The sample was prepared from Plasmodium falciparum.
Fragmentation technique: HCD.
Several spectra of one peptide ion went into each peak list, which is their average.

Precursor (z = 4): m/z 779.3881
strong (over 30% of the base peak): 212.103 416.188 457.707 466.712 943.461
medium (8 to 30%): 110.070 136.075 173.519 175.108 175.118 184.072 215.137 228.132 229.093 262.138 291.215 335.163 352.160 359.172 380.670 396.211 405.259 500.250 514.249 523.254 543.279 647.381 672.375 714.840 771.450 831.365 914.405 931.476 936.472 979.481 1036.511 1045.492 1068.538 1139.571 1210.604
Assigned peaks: 175.118 [y1 +R]; 672.375 [y6]; 771.450 [y7 +V]; 931.476 [y8 +C[Carbamidomethyl]]; 1068.538 [y9 +H]; 1139.571 [y10 +A]; 1210.604 [y11 +A]; 714.840 [y13²⁺ +MS]; 943.461 [y17²⁺]; 396.211 [b3 +[iTRAQ4plex]-GGH]; 543.279 [b4 +F]; 352.160 [b5²⁺ +C[Carbamidomethyl]]; 380.670 [b6²⁺ +G]; 831.365 [b7 +A]; 416.188 [b7²⁺]; 466.712 [b8²⁺ +T]; 1045.492 [b9 +L]; 523.254 [b9²⁺]; 914.405 [b8-H2O]; 457.707 [b8-H2O²⁺]; 514.249 [b9-H2O²⁺]; 979.481 [b18-H2O²⁺]; 212.103 [internal PN]; 215.137 [internal TL]; 359.172 [internal PNF]; 110.070 [imm. H]
Peptide: [iTRAQ4plex]-GGHFC[Carbamidomethyl]GATLIAPNFVMSAAHC[Carbamidomethyl]VANVNVR
Match probability: 99%
Modifications: an iTRAQ 4-plex tag on the N-terminus, carbamidomethylation on C5 and carbamidomethylation on C21
Matched intensity: 73%